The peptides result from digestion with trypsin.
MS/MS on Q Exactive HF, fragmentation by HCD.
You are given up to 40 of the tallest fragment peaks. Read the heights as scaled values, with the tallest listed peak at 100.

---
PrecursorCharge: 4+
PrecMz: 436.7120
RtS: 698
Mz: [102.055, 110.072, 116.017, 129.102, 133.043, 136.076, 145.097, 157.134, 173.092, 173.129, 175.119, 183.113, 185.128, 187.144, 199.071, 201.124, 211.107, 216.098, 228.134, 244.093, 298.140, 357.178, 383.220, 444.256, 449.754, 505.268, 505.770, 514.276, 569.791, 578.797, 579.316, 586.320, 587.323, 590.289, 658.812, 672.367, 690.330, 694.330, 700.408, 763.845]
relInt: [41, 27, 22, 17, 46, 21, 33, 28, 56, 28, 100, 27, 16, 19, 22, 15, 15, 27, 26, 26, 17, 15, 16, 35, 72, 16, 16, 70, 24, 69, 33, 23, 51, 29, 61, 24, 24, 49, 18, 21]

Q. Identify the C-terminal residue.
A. Arginine, R.

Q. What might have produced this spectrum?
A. INEAC(cam)EEYRPVAHR, 99%

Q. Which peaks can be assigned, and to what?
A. {"imm(E)": 102.06, "imm(H)": 110.07, "imm(C(cam))": 133.04, "imm(Y)": 136.08, "y1": 175.12, "b2-NH3": 211.11, "int(NE-CO)": 216.10, "b2": 228.13, "int(NE)": 244.09, "b3": 357.18, "y7(2+)": 449.75, "y8-H2O(2+)": 505.27, "y8-H2O(2+) M+1": 505.77, "y8(2+)": 514.28, "y9-H2O(2+)": 569.79, "y9(2+)": 578.80, "y10(2+)": 658.81, "y11(2+)": 694.33}

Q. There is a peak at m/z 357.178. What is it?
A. The ion b3 accounts for m/z 357.178: the first 3 residues (INE), charge 1+.